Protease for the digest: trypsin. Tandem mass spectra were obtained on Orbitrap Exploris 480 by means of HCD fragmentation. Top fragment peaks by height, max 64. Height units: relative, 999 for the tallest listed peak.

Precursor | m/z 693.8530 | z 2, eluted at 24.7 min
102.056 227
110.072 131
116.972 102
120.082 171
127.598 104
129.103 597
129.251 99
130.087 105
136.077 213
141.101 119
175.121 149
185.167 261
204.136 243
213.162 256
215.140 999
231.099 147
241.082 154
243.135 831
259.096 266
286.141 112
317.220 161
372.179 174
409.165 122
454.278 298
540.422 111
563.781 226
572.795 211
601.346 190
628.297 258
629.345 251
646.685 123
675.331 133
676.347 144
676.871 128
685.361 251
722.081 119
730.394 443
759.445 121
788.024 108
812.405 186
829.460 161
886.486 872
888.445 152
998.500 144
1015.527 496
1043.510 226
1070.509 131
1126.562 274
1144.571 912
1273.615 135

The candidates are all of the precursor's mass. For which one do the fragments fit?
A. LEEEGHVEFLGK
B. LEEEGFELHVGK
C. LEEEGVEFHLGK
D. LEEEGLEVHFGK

Choice C, LEEEGVEFHLGK.

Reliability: high
Fragment annotation: 102.056 = E immonium; 110.072 = H immonium; 120.082 = F immonium; 129.103 = y1-H2O; 130.087 = y1-NH3; 204.136 = y2; 215.140 = a2; 231.099 = int(EE-CO); 241.082 = int(EE-H2O); 243.135 = b2; 259.096 = int(EE); 286.141 = int(EGV); 317.220 = y3; 372.179 = b3; 454.278 = y4; 563.781 = y10-H2O++; 572.795 = y10++; 601.346 = y5; 730.394 = y6; 829.460 = y7; 886.486 = y8; 998.500 = y9-NH3; 1015.527 = y9; 1126.562 = y10-H2O; 1144.571 = y10; 1273.615 = y11